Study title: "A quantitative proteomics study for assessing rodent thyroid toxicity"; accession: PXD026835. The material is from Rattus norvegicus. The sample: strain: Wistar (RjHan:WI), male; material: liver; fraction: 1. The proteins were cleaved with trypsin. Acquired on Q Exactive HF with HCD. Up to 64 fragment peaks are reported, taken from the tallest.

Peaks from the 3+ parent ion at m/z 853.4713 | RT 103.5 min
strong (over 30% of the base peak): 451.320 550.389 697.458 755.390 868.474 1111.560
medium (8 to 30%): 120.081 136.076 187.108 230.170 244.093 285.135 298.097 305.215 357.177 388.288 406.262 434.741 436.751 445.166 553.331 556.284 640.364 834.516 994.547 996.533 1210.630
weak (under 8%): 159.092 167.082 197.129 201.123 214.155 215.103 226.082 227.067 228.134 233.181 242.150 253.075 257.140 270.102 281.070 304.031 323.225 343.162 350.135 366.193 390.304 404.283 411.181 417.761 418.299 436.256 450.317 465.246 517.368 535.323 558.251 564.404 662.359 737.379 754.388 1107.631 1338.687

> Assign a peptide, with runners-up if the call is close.
- (tmtpro)-TFSDIQDVQILC(cam)HFVK(tmtpro) (99%)

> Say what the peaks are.
120.081 (imm F) | 187.108 (internal DV-CO) | 214.155 (internal IQ-CO) | 215.103 (internal DV) | 228.134 (internal VQ) | 242.150 (internal IQ) | 244.093 (internal QD) | 257.140 (internal HF-CO) | 270.102 (internal C(cam)H-CO) | 285.135 (internal HF) | 298.097 (internal C(cam)H) | 305.215 (tag ion) | 343.162 (internal QDV) | 350.135 (internal FSD) | 357.177 (internal DIQ) | 406.262 (b1) | 411.181 (internal LC(cam)H) | 417.761 (y4++) | 445.166 (internal C(cam)HF) | 451.320 (y1) | 535.323 (b2-H2O) | 550.389 (y2) | 553.331 (b2) | 558.251 (internal LC(cam)HF) | 640.364 (b3) | 697.458 (y3) | 737.379 (b4-H2O) | 755.390 (b4) | 834.516 (y4) | 868.474 (b5) | 994.547 (y5) | 996.533 (b6) | 1107.631 (y6) | 1111.560 (b7) | 1210.630 (b8) | 1338.687 (b9)

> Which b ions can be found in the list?
b1, b2, b3, b4, b5, b6, b7, b8 and b9.

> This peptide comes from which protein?
Pipecolic acid and sarcosine oxidase (Pipox, F7EUG0), residues 318 to 333.